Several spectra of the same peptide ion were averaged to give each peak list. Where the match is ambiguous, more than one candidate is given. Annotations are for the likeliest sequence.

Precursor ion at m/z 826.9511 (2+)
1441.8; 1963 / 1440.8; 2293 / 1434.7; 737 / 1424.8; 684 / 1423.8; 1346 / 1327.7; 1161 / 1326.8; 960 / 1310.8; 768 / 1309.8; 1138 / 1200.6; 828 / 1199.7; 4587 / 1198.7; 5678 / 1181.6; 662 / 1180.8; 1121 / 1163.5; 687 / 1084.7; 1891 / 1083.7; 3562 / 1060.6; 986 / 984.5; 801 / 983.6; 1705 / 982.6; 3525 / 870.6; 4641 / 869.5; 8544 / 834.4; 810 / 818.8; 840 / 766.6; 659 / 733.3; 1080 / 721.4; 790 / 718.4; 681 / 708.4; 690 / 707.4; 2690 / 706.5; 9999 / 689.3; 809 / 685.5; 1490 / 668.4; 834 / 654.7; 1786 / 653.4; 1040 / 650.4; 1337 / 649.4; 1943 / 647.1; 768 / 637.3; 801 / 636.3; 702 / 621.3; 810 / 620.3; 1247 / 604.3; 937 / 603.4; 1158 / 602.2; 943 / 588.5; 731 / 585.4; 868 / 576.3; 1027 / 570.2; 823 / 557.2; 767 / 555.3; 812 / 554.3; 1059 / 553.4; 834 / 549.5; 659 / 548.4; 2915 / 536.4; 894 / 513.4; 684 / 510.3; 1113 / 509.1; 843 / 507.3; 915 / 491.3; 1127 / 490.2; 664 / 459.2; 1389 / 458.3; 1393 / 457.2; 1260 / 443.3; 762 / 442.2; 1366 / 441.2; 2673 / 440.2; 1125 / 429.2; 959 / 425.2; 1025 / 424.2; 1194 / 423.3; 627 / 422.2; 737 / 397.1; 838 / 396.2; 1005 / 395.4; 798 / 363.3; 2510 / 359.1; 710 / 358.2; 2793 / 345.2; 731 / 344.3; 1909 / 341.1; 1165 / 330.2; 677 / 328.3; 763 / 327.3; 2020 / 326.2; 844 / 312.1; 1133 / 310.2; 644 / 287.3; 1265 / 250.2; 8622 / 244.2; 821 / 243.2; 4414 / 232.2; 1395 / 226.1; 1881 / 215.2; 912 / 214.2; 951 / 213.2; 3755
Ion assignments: 244.2 is y2; 363.3 is y3; 491.3 is y4; 548.4 is y5; 649.4 is y6; 706.5 is y7; 869.5 is y8; 982.6 is y9; 1083.7 is y10; 1198.7 is y11; 1326.8 is y12; 1440.8 is y13; 213.2 is b2; 327.3 is b3; 570.2 is b5; 226.1 is y2-H2O; 1423.8 is y13-NH3; 310.2 is b3-NH3; 553.4 is b5-NH3; 653.4 is b6-H2O; 549.5 is y5 iso1; 707.4 is y7 iso1; 870.6 is y8 iso1; 983.6 is y9 iso1; 1084.7 is y10 iso1; 1199.7 is y11 iso1; 1424.8 is y13-NH3 iso1; 1441.8 is y13 iso1
What it could be:
1. LVNQDTLYGTGQL(+6)PK 0.99
Elemental formula: C67[13C]6H119N19O24
Explained intensity: 47%
Bonds covered: 12 of 14
Protein: Serine--tRNA ligase (serS, P0A8L1)
Residues: 198-212
Stretches of unproven order: L1-V2, P14-K15

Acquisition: Organism(s): Escherichia coli. The fragments were produced by HCD. Fragments were measured at unit resolution, so match them within 0.5 m/z.